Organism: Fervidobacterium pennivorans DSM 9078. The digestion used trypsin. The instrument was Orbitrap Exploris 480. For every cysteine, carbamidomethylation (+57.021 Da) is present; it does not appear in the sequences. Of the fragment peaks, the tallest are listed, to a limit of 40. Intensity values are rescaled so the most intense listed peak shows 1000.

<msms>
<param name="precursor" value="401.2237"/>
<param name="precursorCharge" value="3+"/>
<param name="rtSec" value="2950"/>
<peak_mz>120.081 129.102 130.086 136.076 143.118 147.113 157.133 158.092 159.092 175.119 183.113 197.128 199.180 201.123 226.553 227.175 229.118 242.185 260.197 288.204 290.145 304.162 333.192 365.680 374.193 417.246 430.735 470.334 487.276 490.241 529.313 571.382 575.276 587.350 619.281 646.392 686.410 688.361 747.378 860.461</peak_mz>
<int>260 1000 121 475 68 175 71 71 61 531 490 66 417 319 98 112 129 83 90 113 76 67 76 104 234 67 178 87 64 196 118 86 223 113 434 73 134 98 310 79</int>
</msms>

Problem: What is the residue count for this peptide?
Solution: It has 9 residues.

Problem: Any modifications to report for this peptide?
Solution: No.

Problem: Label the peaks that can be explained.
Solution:
mz,ion
175.12,y1 +R
304.16,y2 +E
490.24,y3 +W
619.28,y4 +E
747.38,y5 +K
374.19,y5^2+
860.46,y6 +L
430.74,y6^2+
487.28,y7^2+ +L
229.12,b2 +EV
158.09,y1-NH3
365.68,y5-NH3^2+
201.12,a2
159.09,imm(W)

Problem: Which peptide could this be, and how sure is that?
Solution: EVLLKEWER, very strong, 99%

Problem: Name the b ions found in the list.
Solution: b2.